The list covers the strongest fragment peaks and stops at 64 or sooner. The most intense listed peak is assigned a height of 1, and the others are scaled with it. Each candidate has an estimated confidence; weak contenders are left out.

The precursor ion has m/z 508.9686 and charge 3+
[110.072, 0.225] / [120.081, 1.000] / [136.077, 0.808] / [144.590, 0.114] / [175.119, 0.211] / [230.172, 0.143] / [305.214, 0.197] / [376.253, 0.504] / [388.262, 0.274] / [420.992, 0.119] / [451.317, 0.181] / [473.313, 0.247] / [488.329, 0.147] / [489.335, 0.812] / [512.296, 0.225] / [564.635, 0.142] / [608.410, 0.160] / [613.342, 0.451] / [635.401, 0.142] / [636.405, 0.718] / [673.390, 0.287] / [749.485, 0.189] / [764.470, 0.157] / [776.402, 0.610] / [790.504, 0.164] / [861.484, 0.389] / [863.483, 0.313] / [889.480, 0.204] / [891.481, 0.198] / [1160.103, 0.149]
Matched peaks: {"y1": 175.119, "y4": 512.296, "y5": 613.342, "y6": 776.402, "y7": 889.480, "b1": 376.253, "b2": 489.335, "b3": 636.405, "b4": 749.485, "a3": 608.410, "imm H": 110.072, "imm F": 120.081, "imm Y": 136.077, "intact tag": 305.214}
Leading candidate: (tmtpro)-ALFLYTSHLR
Conf.: 0.99
Mods: a TMTpro tag on the N-terminus
Mass error: +3.6 ppm
Explained intensity: 67%
Backbone bonds with an ion: 7 of 9
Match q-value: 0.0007
Protein: Antiviral innate immune response receptor RIG-I (Rigi, Q6Q899)
Protein positions: 538-547
Species: Mus musculus
Measured neutral mass: 1523.884 Da
Order not fixed by the main ion series: S7-L9

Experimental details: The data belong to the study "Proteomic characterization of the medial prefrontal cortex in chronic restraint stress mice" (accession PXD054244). The sample was obtained from Mus musculus. Conditions of this sample: material: medial prefrontal cortex. Digested with trypsin. These spectra were measured on Orbitrap Fusion Lumos.